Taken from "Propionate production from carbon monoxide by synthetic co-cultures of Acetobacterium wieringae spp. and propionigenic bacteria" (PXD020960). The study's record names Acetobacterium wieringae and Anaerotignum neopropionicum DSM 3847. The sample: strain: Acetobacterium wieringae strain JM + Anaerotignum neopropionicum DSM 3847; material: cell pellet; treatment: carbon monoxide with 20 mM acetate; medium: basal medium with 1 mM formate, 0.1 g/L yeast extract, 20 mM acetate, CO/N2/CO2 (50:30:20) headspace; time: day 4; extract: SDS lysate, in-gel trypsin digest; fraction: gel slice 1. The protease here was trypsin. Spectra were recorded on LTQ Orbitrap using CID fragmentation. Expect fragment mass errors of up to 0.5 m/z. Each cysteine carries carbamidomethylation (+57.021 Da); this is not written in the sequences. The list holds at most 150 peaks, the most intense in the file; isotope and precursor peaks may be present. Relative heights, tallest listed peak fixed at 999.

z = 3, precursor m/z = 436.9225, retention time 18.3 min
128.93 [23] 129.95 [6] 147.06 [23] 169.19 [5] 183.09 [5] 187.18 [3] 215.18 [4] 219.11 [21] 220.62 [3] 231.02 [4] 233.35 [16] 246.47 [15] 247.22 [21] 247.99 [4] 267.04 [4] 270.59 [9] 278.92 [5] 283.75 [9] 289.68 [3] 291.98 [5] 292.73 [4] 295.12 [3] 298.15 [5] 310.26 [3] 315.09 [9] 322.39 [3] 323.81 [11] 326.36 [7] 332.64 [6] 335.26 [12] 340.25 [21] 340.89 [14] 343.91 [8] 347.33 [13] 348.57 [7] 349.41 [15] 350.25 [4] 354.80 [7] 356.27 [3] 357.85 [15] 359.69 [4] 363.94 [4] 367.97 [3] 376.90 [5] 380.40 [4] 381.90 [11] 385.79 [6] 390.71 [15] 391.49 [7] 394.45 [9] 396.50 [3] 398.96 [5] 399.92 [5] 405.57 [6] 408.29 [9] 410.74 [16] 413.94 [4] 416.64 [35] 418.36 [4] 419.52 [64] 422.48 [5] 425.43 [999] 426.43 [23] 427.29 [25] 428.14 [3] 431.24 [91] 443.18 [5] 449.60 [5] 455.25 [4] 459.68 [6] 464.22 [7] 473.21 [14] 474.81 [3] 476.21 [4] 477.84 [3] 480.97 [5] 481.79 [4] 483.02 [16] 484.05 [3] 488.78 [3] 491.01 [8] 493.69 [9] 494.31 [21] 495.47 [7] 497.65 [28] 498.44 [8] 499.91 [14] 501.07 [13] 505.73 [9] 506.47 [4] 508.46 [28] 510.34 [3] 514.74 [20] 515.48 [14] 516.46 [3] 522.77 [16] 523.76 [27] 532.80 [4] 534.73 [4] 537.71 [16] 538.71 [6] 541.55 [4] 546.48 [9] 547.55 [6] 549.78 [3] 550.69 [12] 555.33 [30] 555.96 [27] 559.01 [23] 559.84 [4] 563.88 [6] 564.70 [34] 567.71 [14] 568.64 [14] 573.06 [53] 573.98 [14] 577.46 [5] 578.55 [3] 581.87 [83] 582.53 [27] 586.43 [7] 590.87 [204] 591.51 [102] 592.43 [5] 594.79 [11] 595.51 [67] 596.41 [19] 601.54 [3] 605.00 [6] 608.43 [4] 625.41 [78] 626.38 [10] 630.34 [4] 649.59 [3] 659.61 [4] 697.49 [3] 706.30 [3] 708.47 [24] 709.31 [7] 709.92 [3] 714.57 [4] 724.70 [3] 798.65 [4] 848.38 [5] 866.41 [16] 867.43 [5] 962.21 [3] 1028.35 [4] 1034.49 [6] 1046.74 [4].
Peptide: KADKGTLTFTVK
Match probability: 99%
Modifications: none; Precursor error: +0.6 ppm; Share of listed intensity explained: 21%; Cleavages seen: 6 of 11; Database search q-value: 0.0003; Residues the ladder does not order: D3-T6, F9-V11
Annotation:
mz,ion
147.06,y1
431.24,precursor-H2O 3+
494.31,y4
495.47,y4 M+1
555.33,y10 2+
573.06,b11-H2O 2+
581.87,b11 2+ or y11-H2O 2+
590.87,y11 2+
595.51,y5
596.41,y5 M+1
708.47,y6
709.31,y6 M+1